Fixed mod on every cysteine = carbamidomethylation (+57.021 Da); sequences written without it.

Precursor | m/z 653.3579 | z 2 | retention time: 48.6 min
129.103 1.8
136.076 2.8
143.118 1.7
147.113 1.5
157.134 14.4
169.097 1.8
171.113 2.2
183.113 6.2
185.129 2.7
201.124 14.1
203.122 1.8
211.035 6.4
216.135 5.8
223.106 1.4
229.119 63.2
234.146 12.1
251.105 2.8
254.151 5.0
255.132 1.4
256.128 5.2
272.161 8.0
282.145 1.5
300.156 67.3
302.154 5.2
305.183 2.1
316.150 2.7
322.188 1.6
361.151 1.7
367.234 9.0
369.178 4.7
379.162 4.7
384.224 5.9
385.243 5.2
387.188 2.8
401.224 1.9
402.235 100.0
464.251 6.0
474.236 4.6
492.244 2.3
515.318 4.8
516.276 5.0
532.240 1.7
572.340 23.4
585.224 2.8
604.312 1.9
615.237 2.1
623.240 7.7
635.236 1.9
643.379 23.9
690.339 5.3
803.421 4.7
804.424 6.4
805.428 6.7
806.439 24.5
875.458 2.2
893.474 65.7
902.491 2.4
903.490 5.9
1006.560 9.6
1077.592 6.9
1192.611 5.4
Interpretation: LDAISYAGLPASK
Estimated probability: 99%
Molecular formula: C59H96N14O19
Backbone bonds with an ion: 12 of 12
Protein: Glycosyl transferase WboA (wboA, Q57DE6)
Observed mass: 1304.701 Da
Residues the ladder does not order: none
Assignments: 129.103 y1-H2O; 136.076 imm(Y); 147.113 y1; 157.134 int(AI-CO); 169.097 int(PA); 185.129 int(AI); 201.124 a2; 216.135 y2-H2O; 223.106 int(SY-CO); 229.119 b2; 234.146 y2; 251.105 int(SY); 256.128 int(PAS); 272.161 a3; 282.145 b3-H2O; 300.156 b3; 305.183 y3; 322.188 y7++; 379.162 int(SYAG); 384.224 y4-H2O; 387.188 int(DAIS); 402.235 y4; 515.318 y5; 572.340 y6; 643.379 y7; 806.439 y8; 875.458 y9-H2O; 893.474 y9; 1006.560 y10; 1077.592 y11; 1192.611 y12
Probably mixed in: GLMVVISSPSGAGK (2+), giving 171.113 b2; 302.154 b3; 401.224 b4; 516.276 y6; 690.339 y8; 902.491 y10

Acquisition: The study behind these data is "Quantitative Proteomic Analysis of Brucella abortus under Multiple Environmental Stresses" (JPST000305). The analysed material came from Brucella abortus. Conditions of this sample: strain: 104-M; material: cells. Protease: trypsin. These spectra were measured on Q Exactive.